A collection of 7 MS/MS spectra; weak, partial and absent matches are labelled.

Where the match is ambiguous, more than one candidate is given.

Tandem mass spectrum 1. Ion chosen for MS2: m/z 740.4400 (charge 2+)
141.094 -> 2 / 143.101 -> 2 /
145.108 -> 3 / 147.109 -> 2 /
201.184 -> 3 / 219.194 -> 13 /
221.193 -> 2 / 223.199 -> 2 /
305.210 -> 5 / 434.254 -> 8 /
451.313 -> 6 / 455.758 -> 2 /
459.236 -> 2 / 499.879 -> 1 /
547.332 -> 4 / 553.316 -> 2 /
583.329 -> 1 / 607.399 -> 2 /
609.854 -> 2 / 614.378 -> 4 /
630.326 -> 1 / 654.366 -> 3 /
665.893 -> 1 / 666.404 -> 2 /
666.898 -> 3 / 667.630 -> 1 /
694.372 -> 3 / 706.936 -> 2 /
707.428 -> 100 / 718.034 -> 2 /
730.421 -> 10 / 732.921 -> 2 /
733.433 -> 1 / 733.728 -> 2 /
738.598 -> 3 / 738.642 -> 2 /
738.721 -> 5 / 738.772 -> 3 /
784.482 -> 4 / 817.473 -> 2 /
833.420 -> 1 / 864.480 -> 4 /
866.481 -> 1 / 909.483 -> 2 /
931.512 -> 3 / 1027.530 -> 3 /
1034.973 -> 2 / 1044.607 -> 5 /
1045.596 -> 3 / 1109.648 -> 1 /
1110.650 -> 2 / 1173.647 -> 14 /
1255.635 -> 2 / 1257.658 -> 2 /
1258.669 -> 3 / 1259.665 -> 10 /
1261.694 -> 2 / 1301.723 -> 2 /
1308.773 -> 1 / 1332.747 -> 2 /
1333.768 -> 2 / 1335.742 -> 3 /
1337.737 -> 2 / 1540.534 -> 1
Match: (+304.21)-ELM(+15.99)GLYK(+304.21) selected as M+2
ID confidence: 0.98
Lower-ranked matches: n/a
Modified residues: an iTRAQ 8-plex tag on the N-terminus, oxidation on M3 and an iTRAQ 8-plex tag on K7
Calculated monoisotopic mass: 1476.8472 Da
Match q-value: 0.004
Taxon: Phaeodactylum tricornutum
Peaks accounted for:
intact tag: 305.210
b_1: 434.254
y_1: 451.313
b_2: 547.332
y_2: 614.378
b_3: 694.372
p-64^2+: 707.428
p-18^2+: 730.421
y_4: 784.482
b_5: 864.480
y_5: 931.512
b_6: 1027.530
y_6: 1044.607

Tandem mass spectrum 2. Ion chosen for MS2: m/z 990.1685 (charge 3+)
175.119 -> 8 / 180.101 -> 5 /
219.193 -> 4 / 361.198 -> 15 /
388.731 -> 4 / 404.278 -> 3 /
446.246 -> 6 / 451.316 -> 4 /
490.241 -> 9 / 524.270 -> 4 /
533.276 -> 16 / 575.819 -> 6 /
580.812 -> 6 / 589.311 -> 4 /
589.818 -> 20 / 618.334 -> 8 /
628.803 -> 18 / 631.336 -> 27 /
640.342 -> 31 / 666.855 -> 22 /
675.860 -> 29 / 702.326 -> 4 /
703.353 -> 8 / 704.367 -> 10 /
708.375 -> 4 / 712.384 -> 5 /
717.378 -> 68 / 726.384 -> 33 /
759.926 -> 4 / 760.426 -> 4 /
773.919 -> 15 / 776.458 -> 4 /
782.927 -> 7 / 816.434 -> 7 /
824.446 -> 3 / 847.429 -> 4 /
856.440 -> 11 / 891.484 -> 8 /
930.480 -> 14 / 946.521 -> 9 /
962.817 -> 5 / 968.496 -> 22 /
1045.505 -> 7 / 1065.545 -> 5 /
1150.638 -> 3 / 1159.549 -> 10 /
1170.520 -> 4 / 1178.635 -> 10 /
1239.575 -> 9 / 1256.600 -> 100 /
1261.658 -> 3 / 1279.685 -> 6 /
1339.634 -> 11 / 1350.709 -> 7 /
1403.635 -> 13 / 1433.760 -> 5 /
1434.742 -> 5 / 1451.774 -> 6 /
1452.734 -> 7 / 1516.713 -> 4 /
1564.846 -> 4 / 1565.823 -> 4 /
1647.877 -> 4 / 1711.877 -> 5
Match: (+304.21)-RLSDDSSLTATLM(+15.99)PNDNLNVEWR selected as M+1
ID confidence: 0.99
Lower-ranked matches: n/a
Modified residues: an iTRAQ 8-plex tag on the N-terminus and oxidation on M13
Calculated monoisotopic mass: 2966.4711 Da
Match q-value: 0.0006
Peaks accounted for:
y_1: 175.119
y_2: 361.198
b_4^2+: 388.731
b_5^2+: 446.246
y_3: 490.241
b_7-18^2+: 524.270
b_7^2+: 533.276
b_8-18^2+: 580.812
y_4: 589.311
b_8^2+: 589.818
y_10^2+: 628.803
b_9-18^2+: 631.336
b_9^2+: 640.342
b_10-18^2+: 666.855
b_10^2+: 675.860
y_11^2+: 702.326
y_5: 703.353
b_11-18^2+: 717.378
b_11^2+: 726.384
b_12-18^2+: 773.919
b_4: 776.458
b_12^2+: 782.927
y_6: 816.434
b_13^2+: 856.440
b_5: 891.484
y_7: 930.480
p-64^3+: 968.496
y_8: 1045.505
b_7: 1065.545
a_8: 1150.638
y_9: 1159.549
b_8: 1178.635
y_10-17: 1239.575
y_10: 1256.600
b_9-18: 1261.658
b_9: 1279.685
y_11-64: 1339.634
b_10: 1350.709
y_11: 1403.635
b_11-18: 1433.760
b_11-17: 1434.742
b_11: 1451.774
y_12: 1516.713
b_12: 1564.846
b_13-64: 1647.877
b_13: 1711.877

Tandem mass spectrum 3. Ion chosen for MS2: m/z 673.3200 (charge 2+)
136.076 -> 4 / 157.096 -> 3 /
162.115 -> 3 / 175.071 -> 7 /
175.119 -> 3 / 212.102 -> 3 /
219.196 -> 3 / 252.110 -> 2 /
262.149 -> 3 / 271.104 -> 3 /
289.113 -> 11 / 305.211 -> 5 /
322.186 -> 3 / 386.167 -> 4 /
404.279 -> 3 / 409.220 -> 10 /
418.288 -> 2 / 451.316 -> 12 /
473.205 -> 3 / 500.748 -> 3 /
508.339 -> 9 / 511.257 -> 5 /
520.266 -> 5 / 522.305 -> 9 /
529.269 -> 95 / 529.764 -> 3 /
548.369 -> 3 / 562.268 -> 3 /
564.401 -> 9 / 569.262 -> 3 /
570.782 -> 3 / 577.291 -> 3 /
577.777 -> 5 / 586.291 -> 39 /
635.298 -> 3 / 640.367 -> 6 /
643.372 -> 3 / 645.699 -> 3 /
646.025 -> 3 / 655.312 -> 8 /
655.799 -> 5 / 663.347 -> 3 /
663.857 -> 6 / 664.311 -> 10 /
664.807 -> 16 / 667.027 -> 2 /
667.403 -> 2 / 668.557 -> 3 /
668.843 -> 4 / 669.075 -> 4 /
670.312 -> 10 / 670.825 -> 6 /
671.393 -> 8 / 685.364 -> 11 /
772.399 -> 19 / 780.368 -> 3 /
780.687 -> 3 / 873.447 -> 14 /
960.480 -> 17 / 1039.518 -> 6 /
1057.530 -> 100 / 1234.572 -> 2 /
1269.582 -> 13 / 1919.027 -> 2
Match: SSNPSTSYISFR
ID confidence: 0.99
Lower-ranked matches: n/a
Modified residues: none
Calculated monoisotopic mass: 1344.6310 Da
Precursor mass error: -4.1 ppm
Taxon: Phaeodactylum tricornutum
Peaks accounted for:
immonium Y: 136.076
b_2: 175.071
y_1: 175.119
internal NP: 212.102
b_3-18: 271.104
b_3: 289.113
y_2: 322.186
b_4: 386.167
y_3: 409.220
internal YISF: 511.257
y_9-18^2+: 520.266
y_4: 522.305
y_9^2+: 529.269
y_10-18^2+: 577.291
y_10-17^2+: 577.777
y_10^2+: 586.291
p-18^2+: 664.311
p-17^2+: 664.807
y_5: 685.364
y_6: 772.399
y_7: 873.447
y_8: 960.480
y_9-18: 1039.518
y_9: 1057.530

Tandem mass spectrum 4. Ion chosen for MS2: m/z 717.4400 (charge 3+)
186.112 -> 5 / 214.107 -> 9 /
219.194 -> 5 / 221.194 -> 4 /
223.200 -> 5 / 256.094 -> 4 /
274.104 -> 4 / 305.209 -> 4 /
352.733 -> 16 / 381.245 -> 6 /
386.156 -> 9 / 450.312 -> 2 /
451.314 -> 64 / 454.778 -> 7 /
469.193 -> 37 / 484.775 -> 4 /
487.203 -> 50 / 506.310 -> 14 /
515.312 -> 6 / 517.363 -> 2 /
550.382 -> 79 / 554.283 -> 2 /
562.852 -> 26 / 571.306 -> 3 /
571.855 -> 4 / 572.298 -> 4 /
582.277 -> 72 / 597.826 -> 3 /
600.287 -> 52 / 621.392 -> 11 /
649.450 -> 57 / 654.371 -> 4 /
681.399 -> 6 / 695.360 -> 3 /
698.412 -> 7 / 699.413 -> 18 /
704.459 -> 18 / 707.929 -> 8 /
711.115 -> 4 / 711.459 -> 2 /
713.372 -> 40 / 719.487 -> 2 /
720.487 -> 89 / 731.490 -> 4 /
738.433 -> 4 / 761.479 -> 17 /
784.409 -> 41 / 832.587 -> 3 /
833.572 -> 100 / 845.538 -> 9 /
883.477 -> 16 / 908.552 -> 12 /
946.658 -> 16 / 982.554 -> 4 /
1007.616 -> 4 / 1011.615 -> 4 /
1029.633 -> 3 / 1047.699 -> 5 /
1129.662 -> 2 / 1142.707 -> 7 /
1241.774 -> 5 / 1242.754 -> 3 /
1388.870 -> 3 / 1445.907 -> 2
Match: (+304.21)-LVTINPSLVFGPGVK(+304.21) selected as M+1
ID confidence: 0.99
Lower-ranked matches: n/a
Modified residues: an iTRAQ 8-plex tag on the N-terminus and an iTRAQ 8-plex tag on K15
Calculated monoisotopic mass: 2148.3132 Da
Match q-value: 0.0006
Taxon: Phaeodactylum tricornutum
Peaks accounted for:
y_4^2+: 352.733
y_5^2+: 381.245
y_1: 451.314
y_6^2+: 454.778
b_2: 517.363
y_2: 550.382
y_4: 704.459
p-18^3+: 711.115
b_4: 731.490
y_5: 761.479
b_5: 845.538
y_6: 908.552
y_7: 1007.616
b_7-18: 1011.615
b_7: 1029.633
b_8: 1142.707
b_9: 1241.774

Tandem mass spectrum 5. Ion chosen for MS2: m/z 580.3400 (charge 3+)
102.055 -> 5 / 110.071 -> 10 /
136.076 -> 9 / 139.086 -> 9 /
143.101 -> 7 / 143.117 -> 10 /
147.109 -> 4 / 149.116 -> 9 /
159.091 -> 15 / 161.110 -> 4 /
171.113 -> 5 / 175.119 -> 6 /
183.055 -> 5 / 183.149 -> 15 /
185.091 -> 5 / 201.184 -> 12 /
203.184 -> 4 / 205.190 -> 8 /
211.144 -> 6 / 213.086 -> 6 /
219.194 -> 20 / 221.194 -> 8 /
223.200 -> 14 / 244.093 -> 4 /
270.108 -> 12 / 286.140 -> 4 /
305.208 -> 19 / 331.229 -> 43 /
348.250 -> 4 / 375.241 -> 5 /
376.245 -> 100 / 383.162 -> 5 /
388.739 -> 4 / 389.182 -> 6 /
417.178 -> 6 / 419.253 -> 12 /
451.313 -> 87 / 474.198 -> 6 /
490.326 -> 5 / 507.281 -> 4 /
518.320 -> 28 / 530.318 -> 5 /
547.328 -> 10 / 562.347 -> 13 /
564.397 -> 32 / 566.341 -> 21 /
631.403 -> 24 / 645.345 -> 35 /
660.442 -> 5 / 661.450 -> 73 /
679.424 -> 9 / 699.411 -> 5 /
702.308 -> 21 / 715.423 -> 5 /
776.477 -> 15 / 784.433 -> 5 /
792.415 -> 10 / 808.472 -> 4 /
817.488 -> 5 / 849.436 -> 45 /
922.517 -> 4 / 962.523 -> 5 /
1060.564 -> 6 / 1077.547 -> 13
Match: (+304.21)-APGDFGLDPLK(+304.21) selected as M+1
ID confidence: 0.99
Lower-ranked matches: n/a
Modified residues: an iTRAQ 8-plex tag on the N-terminus and an iTRAQ 8-plex tag on K11
Calculated monoisotopic mass: 1736.9922 Da
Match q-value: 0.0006
Taxon: Phaeodactylum tricornutum
Peaks accounted for:
internal GL-28: 143.117
internal GL: 171.113
internal PL-28: 183.149
internal DP-28: 185.091
internal PL: 211.144
internal DP: 213.086
internal PGD: 270.108
internal GLD: 286.140
intact tag: 305.208
y_3^2+: 331.229
a_1: 348.250
b_1: 376.245
y_4^2+: 388.739
y_1: 451.313
internal PGDFG: 474.198
b_3: 530.318
y_7^2+: 547.328
y_2: 564.397
b_4: 645.345
y_3: 661.450
y_4: 776.477
b_5: 792.415
b_6: 849.436
b_7: 962.523
b_8: 1077.547

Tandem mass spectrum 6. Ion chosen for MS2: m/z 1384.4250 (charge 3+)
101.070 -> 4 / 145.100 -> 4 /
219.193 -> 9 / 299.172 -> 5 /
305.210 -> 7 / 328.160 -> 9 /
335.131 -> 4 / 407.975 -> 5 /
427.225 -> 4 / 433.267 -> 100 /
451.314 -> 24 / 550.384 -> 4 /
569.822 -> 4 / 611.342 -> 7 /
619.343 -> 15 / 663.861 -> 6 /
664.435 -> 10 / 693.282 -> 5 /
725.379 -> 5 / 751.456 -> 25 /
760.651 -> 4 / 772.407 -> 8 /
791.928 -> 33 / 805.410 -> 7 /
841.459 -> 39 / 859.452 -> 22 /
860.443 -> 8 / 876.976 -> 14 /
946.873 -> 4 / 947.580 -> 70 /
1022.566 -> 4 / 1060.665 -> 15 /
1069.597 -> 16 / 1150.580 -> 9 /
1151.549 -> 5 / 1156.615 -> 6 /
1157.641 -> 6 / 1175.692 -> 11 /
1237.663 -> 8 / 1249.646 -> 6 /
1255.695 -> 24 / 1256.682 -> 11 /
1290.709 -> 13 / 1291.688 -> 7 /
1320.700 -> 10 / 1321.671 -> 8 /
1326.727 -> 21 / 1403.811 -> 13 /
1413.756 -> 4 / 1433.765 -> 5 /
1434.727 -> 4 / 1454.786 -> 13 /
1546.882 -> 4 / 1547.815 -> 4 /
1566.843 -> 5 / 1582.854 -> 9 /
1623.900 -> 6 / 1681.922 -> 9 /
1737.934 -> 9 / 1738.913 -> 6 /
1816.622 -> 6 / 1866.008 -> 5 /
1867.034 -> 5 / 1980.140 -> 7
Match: (+304.21)-QPQNSPLSVAQQVALIYTGIN(+0.98)GYLDDLPVSNVK(+304.21)
ID confidence: 0.55
Lower-ranked matches: (+304.21)-QPQNSPLSVAQQVALIYTGINGYLDDLPVSNVK(+304.21) selected as M+1, 0.30
Either deamidation, or the instrument picked a heavier isotope.
Taxon: Phaeodactylum tricornutum
Peaks accounted for for the first candidate:
immonium Q: 101.070
internal VAQ: 299.172
intact tag: 305.210
internal AQQ: 328.160
b_1: 433.267
y_1: 451.314
y_2: 550.384
y_3: 664.435
y_4: 751.456
b_5-18: 841.459
b_5: 859.452
y_6: 947.580
y_7: 1060.665
b_7: 1069.597
b_8: 1156.615
y_8: 1175.692
b_9-18: 1237.663
b_9: 1255.695
y_9: 1290.709
b_10: 1326.727
y_10: 1403.811
b_11: 1454.786
y_11: 1566.843
b_12: 1582.854
y_12: 1623.900
b_13: 1681.922
y_13: 1738.913
b_15: 1866.008

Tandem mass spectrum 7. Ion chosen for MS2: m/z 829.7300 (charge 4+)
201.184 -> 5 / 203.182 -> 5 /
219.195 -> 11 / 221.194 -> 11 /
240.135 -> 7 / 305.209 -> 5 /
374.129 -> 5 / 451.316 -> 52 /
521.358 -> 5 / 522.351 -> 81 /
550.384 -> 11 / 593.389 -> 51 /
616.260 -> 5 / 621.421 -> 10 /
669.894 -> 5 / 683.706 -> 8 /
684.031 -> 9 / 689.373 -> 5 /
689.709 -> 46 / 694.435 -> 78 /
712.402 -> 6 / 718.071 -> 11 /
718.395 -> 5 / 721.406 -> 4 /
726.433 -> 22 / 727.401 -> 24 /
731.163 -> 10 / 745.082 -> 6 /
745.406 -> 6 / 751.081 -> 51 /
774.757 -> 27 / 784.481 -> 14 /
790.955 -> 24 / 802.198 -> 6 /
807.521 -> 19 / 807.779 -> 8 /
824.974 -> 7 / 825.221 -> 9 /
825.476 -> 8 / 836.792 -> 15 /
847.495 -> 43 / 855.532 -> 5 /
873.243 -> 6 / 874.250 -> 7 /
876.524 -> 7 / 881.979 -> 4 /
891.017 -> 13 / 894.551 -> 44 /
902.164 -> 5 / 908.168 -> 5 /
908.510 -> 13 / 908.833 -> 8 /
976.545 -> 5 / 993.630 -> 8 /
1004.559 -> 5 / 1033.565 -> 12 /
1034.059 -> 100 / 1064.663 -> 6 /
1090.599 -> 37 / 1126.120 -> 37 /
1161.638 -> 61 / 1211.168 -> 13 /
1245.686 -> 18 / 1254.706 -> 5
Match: (+304.21)-TASVK(+304.21)DQIELSGNDIAAVSLTAAK(+304.21) selected as M+1
ID confidence: 0.99
Lower-ranked matches: n/a
Modified residues: an iTRAQ 8-plex tag on the N-terminus, an iTRAQ 8-plex tag on K5 and an iTRAQ 8-plex tag on K24
Calculated monoisotopic mass: 3313.8861 Da
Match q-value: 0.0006
Taxon: Phaeodactylum tricornutum
Peaks accounted for:
intact tag: 305.209
internal SGND: 374.129
y_1: 451.316
y_2: 522.351
y_3: 593.389
b_7^2+: 669.894
y_4: 694.435
b_8^2+: 726.433
b_9^2+: 790.955
y_5: 807.521
p-18^4+: 824.974
p-17^4+: 825.221
p-17^4+ isotope: 825.476
b_10^2+: 847.495
b_11^2+: 891.017
y_6: 894.551
b_13^2+: 976.545
y_7: 993.630
b_14^2+: 1034.059
y_8: 1064.663
b_15^2+: 1090.599
b_16^2+: 1126.120
b_17^2+: 1161.638
b_18^2+: 1211.168
b_19-18^2+: 1245.686

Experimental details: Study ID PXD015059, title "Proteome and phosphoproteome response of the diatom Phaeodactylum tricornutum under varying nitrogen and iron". The biological material was derived from Phaeodactylum tricornutum. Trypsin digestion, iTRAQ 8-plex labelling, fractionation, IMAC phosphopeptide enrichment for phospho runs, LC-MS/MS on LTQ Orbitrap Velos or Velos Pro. The proteins were cleaved with trypsin. Data were collected on LTQ Orbitrap Velos.